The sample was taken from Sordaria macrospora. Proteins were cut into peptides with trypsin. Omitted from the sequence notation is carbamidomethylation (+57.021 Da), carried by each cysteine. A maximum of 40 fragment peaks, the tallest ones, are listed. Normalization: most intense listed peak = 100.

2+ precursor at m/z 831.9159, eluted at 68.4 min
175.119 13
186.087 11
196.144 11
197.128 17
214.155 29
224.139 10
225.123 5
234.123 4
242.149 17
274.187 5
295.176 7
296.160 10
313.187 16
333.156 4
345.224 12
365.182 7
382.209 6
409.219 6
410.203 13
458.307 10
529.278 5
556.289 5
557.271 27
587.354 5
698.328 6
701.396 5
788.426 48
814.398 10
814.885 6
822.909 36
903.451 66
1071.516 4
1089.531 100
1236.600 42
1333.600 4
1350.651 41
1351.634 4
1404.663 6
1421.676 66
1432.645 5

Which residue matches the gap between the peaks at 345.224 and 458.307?
Between the peaks lies a gap of 113.083, matching leucine or isoleucine (L/I), for which the residue mass is 113.084.

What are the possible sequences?
QLANFWDSNELAVR, 99%

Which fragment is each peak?
- y1, 175.119
- int(AN), 186.087
- a2, 214.155
- b2-H2O, 224.139
- b2-NH3, 225.123
- b2, 242.149
- y2, 274.187
- b3-H2O, 295.176
- b3-NH3, 296.160
- b3, 313.187
- int(ANF), 333.156
- y3, 345.224
- b4-H2O, 409.219
- b4-NH3, 410.203
- y4, 458.307
- b5-H2O, 556.289
- b5-NH3, 557.271
- y5, 587.354
- y6, 701.396
- y7, 788.426
- precursor-H2O++, 822.909
- y8, 903.451
- y9-H2O, 1071.516
- y9, 1089.531
- y10, 1236.600
- y11, 1350.651
- y12-NH3, 1404.663
- y12, 1421.676

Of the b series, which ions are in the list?
b2 and b3.

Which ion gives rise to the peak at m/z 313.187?
The signal at m/z 313.187 corresponds to b3, namely the first 3 residues (QLA), charge 1+.

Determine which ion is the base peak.
What appears at m/z 1089.531 is y9, namely the last 9 residues (WDSNELAVR), charge 1+.